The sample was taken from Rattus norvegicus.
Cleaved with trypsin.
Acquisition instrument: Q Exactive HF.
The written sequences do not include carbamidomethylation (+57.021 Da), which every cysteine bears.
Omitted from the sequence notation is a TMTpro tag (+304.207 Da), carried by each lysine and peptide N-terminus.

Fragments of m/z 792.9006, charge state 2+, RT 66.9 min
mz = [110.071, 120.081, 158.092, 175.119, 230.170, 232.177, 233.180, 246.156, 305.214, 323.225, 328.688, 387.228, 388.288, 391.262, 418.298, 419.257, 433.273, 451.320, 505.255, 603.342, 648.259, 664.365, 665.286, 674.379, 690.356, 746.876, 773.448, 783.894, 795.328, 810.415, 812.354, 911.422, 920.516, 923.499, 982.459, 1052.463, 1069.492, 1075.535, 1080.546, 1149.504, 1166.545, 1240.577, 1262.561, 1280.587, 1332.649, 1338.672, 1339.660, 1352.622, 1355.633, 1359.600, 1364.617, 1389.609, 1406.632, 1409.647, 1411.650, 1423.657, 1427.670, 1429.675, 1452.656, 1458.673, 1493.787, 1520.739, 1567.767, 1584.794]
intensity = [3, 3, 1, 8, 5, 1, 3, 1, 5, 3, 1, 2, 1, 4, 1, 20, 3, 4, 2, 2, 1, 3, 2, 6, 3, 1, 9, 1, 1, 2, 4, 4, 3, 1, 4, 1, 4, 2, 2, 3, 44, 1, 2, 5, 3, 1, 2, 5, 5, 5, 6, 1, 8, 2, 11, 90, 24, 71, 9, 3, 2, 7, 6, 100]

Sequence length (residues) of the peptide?
Its length is 11 residues.

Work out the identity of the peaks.
175.119 [y1 +R] | 246.156 [y2 +A] | 505.255 [y4 +CV] | 665.286 [y5 +C] | 812.354 [y6 +F] | 911.422 [y7 +V] | 982.459 [y8 +A] | 1069.492 [y9 +S] | 1166.545 [y10 +P] | 419.257 [b1 +N] | 603.342 [b3 +PS] | 674.379 [b4 +A] | 773.448 [b5 +V] | 920.516 [b6 +F] | 1080.546 [b7 +C] | 1240.577 [b8 +C] | 158.092 [y1-NH3] | 648.259 [y5-NH3] | 795.328 [y6-NH3] | 1052.463 [y9-NH3] | 391.262 [a1] | 783.894 [parent-H2O^2] | 1584.794 [parent] | 120.081 [immonium F] | 305.214 [tag ion]

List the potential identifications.
NPSAVFCCVAR (0.99)

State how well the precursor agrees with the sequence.
Referenced to the computed m/z of 792.9009, the error is -0.4 ppm.